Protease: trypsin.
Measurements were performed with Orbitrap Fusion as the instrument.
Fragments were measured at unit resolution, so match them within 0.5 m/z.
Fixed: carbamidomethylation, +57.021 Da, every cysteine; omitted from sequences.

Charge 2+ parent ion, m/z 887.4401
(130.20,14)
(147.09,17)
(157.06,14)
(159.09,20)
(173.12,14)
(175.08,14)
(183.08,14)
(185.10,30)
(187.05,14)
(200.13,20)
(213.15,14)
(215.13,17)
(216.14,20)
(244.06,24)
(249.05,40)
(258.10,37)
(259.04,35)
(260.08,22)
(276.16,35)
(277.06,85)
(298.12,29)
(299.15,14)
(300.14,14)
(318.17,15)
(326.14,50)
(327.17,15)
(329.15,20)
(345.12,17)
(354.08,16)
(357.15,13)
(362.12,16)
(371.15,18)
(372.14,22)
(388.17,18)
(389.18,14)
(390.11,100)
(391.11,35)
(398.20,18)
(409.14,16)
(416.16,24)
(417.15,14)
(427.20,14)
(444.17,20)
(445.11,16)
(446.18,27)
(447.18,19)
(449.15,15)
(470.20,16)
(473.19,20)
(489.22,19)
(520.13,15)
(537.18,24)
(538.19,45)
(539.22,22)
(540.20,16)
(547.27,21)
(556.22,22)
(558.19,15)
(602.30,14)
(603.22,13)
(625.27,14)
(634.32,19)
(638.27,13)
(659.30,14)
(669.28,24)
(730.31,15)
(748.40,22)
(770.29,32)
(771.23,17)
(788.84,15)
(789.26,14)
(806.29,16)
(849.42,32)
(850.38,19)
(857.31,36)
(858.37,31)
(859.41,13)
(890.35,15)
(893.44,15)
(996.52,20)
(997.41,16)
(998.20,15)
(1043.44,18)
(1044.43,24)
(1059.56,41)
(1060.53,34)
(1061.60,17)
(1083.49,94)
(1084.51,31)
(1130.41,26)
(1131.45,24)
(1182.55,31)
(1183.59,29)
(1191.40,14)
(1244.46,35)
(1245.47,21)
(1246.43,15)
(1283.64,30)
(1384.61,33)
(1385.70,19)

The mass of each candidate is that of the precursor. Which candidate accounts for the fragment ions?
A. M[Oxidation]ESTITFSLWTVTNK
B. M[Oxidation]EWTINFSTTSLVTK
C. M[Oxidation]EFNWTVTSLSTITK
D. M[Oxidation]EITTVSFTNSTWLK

Which one? D, M[Oxidation]EITTVSFTNSTWLK. b and y ions with a match: 4 for A, 3 for B, 4 for C and 14 for D.

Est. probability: 99%
Fragment assignments:
- 147.09: y1
- 159.09: immonium W
- 249.05: a2
- 277.06: b2
- 362.12: a3
- 372.14: b3-H2O
- 390.11: b3
- 391.11: b3 13C
- 446.18: y3
- 473.19: b4-H2O
- 547.27: y4
- 634.32: y5
- 730.31: y6-H2O
- 748.40: y6
- 849.42: y7
- 850.38: y7 13C
- 996.52: y8
- 997.41: y8 13C
- 1083.49: y9
- 1084.51: y9 13C
- 1182.55: y10
- 1183.59: y10 13C
- 1283.64: y11
- 1384.61: y12
- 1385.70: y12 13C